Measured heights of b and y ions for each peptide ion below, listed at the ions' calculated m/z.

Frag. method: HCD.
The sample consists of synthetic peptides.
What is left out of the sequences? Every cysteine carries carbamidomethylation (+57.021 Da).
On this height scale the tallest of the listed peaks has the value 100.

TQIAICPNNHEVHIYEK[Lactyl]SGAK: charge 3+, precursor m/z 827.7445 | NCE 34
peak 147.113 4 "y1"
peak 181.605 2 "y4 2+"
peak 218.150 2 "y2"
peak 230.114 100 "b2"
peak 275.171 6 "y3"
peak 343.198 25 "b3"
peak 362.203 15 "y4"
peak 414.235 15 "b4"
peak 527.319 1 "b5"
peak 562.320 13 "y5"
peak 639.798 1 "b11 2+"
peak 691.362 8 "y6"
peak 735.373 3 "y12 2+"
peak 792.394 3 "y13 2+"
peak 849.416 3 "y14 2+"
peak 854.425 23 "y7"
peak 897.942 39 "y15 2+"
peak 967.509 11 "y8"
peak 1104.568 17 "y9"
peak 1203.637 12 "y10"
peak 1332.679 8 "y11"
peak 1469.738 7 "y12"
peak 1583.781 2 "y13"
peak 1697.824 2 "y14"
peak 1794.877 6 "y15"

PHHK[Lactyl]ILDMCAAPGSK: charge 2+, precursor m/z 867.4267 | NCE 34
peak 235.119 35 "b2"
peak 291.166 12 "y3"
peak 372.178 9 "b3"
peak 388.219 100 "y4"
peak 459.256 12 "y5"

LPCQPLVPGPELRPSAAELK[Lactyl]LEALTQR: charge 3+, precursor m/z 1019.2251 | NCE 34
peak 175.119 7 "y1"
peak 211.144 11 "b2"
peak 303.178 1 "y2"
peak 517.309 1 "y4"
peak 588.346 6 "y5"
peak 717.389 1 "y6"
peak 830.473 2 "y7"
peak 934.534 9 "y16 2+"
peak 962.513 1 "b9"
peak 1030.589 1 "y8"
peak 1047.581 2 "y18 2+"
peak 1076.092 5 "y19 2+"
peak 1124.618 100 "y20 2+"
peak 1143.673 2 "y9"
peak 1174.153 11 "y21 2+"
peak 1230.695 6 "y22 2+"
peak 1272.716 1 "y10"
peak 1279.221 77 "y23 2+"
peak 1343.250 6 "y24 2+"
peak 1343.753 8 "y11"
peak 1598.875 7 "y14"

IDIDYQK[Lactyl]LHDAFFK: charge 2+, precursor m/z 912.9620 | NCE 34
peak 147.113 49 "y1"
peak 229.118 100 "b2"
peak 294.181 63 "y2"
peak 342.202 15 "b3"
peak 441.250 23 "y3"
peak 457.229 34 "b4"
peak 512.287 36 "y4"
peak 539.290 6 "y8 2+"
peak 620.293 5 "b5"
peak 627.314 37 "y5"
peak 684.851 18 "y10 2+"
peak 742.364 21 "y11 2+"
peak 748.351 11 "b6"
peak 764.373 78 "y6"
peak 856.420 10 "y13 2+"
peak 877.457 54 "y7"
peak 948.467 14 "b7"
peak 1077.573 71 "y8"
peak 1198.610 13 "b9"
peak 1205.631 22 "y9"
peak 1313.637 15 "b10"
peak 1368.695 35 "y10"
peak 1384.674 11 "b11"
peak 1483.722 31 "y11"
peak 1531.743 12 "b12"

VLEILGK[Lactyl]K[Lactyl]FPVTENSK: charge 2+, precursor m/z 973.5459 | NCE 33
peak 147.113 5 "y1"
peak 213.160 46 "b2"
peak 234.145 7 "y2"
peak 342.202 60 "b3"
peak 348.188 15 "y3"
peak 455.286 23 "b4"
peak 477.230 11 "y4"
peak 568.370 4 "b5"
peak 578.278 40 "y5"
peak 625.392 3 "b6"
peak 677.346 4 "y6"
peak 774.399 100 "y7"
peak 825.508 7 "b7"
peak 921.468 47 "y8"
peak 1025.624 4 "b8"
peak 1121.584 31 "y9"
peak 1321.700 11 "y10"
peak 1378.721 48 "y11"
peak 1491.805 20 "y12"

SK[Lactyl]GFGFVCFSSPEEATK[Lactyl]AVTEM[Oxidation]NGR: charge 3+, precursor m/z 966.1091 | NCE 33
peak 173.092 3 "b3 2+"
peak 175.119 10 "y1"
peak 232.140 11 "y2"
peak 247.113 1 "y4 2+"
peak 288.155 18 "b2"
peak 345.177 24 "b3"
peak 346.183 15 "y3"
peak 362.158 3 "y6 2+"
peak 398.205 4 "b7 2+"
peak 411.692 1 "y7 2+"
peak 492.245 7 "b4"
peak 493.219 23 "y4"
peak 547.269 3 "y9 2+"
peak 549.267 5 "b5"
peak 597.793 2 "y10 2+"
peak 622.261 31 "y5"
peak 633.311 6 "y11 2+"
peak 696.335 13 "b6"
peak 723.309 100 "y6"
peak 762.354 1 "y13 2+"
peak 795.404 17 "b7"
peak 810.880 8 "y14 2+"
peak 822.377 79 "y7"
peak 851.875 27 "b15 2+"
peak 854.396 2 "y15 2+"
peak 893.415 99 "y8"
peak 1093.531 30 "y9"
peak 1194.578 27 "y10"
peak 1265.615 17 "y11"
peak 1305.086 10 "y23 2+"
peak 1394.658 7 "y12"
peak 1405.144 2 "y24 2+"
peak 1523.701 2 "y13"
peak 1620.753 11 "y14"
peak 1707.785 3 "y15"
peak 1794.817 2 "y16"

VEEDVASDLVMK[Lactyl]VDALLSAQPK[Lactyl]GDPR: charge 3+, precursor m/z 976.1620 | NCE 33
peak 175.119 21 "y1"
peak 229.118 19 "b2"
peak 272.172 100 "y2"
peak 358.161 33 "b3"
peak 371.198 3 "y6 2+"
peak 473.188 10 "b4"
peak 514.262 67 "y9 2+"
peak 572.256 5 "b5"
peak 627.346 16 "y11 2+"
peak 741.389 39 "y6"
peak 869.448 9 "y7"
peak 940.485 11 "y8"
peak 950.485 3 "b17 2+"
peak 958.436 13 "b9"
peak 1027.517 22 "y9"
peak 1029.519 6 "b19 2+"
peak 1057.505 7 "b10"
peak 1093.548 5 "b20 2+"
peak 1140.601 17 "y10"
peak 1142.596 4 "y20 2+"
peak 1188.545 6 "b11"
peak 1253.685 4 "y11"

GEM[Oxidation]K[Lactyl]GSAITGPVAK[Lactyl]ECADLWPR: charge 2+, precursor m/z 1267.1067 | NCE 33
peak 175.119 44 "y1"
peak 272.172 100 "y2"
peak 334.107 44 "b3"
peak 458.251 40 "y3"
peak 534.223 24 "b4"
peak 571.335 98 "y4"
peak 591.244 9 "b5"
peak 678.276 10 "b6"
peak 686.362 21 "y5"
peak 749.313 21 "b7"
peak 757.399 13 "y6"
peak 1570.768 60 "y13"
peak 1999.991 13 "y18"

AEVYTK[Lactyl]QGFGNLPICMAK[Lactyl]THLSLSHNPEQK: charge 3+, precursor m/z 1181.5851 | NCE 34
peak 147.113 10 "y1"
peak 201.087 47 "b2"
peak 275.171 11 "y2"
peak 300.155 100 "b3"
peak 463.219 7 "b4"
peak 501.267 63 "y4"
peak 564.266 7 "b5"
peak 615.310 15 "y5"
peak 752.369 12 "y6"
peak 764.383 6 "b6"
peak 839.401 14 "y7"
peak 949.463 6 "b8"
peak 952.485 7 "y8"
peak 1039.517 22 "y9"
peak 1077.024 13 "b18 2+"
peak 1152.601 11 "y10"
peak 1252.619 14 "b21 2+"
peak 1289.660 14 "y11"
peak 1390.707 15 "y12"
peak 1590.816 7 "b14"
peak 1590.823 7 "y13"
peak 1661.861 7 "y14"